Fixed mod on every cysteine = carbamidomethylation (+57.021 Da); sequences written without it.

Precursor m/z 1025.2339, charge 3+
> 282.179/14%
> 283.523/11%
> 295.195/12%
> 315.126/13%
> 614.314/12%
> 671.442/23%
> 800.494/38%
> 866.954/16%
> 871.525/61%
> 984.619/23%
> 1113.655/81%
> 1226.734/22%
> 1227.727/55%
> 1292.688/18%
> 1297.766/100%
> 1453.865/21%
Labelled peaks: 671.442: y7; 800.494: y8; 871.525: y9; 984.619: y10; 1113.655: y11; 1226.734: y12; 1297.766: y13; 1453.865: y15; 1292.688: b13; 282.179: b3-H2O
Top hit: VTVTPHLGASTVEAQEGVAIEIAEAVIGALK [90%]
PTMs: none | Share of listed intensity explained: 77% | Backbone bonds with an ion: 9 of 30 | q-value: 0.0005

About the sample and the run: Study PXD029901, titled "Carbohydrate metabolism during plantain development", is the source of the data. The biological material was derived from Musa AAB Group. Conditions of this sample: material: fruit pulp; extract: phenol extraction, ammonium acetate precipitation, tryptic digest. The digestion used trypsin. Spectra from Q Exactive.